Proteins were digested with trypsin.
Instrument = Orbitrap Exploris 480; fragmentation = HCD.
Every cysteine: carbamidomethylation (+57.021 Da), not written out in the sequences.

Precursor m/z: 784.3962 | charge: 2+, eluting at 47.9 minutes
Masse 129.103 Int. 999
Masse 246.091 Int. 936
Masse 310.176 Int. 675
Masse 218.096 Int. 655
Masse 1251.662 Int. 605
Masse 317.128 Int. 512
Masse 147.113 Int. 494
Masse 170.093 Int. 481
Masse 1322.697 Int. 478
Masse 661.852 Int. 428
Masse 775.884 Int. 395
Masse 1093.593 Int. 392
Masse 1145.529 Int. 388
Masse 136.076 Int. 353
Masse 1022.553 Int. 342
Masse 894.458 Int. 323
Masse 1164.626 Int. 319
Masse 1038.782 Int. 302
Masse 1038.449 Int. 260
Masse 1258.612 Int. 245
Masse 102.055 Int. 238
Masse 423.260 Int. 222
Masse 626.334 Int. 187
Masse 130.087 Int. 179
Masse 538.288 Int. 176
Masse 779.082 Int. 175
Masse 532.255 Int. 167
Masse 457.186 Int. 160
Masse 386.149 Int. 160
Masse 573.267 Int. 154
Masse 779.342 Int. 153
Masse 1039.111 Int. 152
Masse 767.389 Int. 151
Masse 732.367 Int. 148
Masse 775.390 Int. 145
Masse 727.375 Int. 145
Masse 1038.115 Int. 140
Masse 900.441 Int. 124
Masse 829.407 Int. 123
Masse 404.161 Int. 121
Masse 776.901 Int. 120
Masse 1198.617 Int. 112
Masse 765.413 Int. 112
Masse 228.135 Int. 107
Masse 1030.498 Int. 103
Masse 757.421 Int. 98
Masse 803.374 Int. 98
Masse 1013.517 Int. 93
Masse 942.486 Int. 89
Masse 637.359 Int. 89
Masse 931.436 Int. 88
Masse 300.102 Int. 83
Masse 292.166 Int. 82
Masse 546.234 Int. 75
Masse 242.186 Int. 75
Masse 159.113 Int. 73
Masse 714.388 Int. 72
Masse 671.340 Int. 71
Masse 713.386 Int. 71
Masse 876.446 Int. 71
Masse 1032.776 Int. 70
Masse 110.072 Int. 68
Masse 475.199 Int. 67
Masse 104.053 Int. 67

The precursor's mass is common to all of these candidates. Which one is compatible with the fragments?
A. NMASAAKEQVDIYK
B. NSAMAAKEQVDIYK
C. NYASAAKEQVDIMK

Candidate A.

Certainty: 99%
Fragment matches: 147.113 -> y1; 310.176 -> y2; 423.260 -> y3; 538.288 -> y4; 637.359 -> y5; 765.413 -> y6; 894.458 -> y7; 1022.553 -> y8; 1093.593 -> y9; 1164.626 -> y10; 1251.662 -> y11; 626.334 -> y11++; 1322.697 -> y12; 661.852 -> y12++; 727.375 -> y13++; 246.091 -> b2; 317.128 -> b3; 404.161 -> b4; 475.199 -> b5; 546.234 -> b6; 803.374 -> b8; 931.436 -> b9; 1030.498 -> b10; 1145.529 -> b11; 573.267 -> b11++; 1258.612 -> b12; 129.103 -> y1-H2O; 130.087 -> y1-NH3; 292.166 -> y2-H2O; 876.446 -> y7-H2O; 300.102 -> b3-NH3; 386.149 -> b4-H2O; 457.186 -> b5-H2O; 218.096 -> a2; 775.390 -> p-H2O++; 775.884 -> p-NH3++; 228.135 -> internal-QV; 102.055 -> E immonium; 104.053 -> M immonium; 136.076 -> Y immonium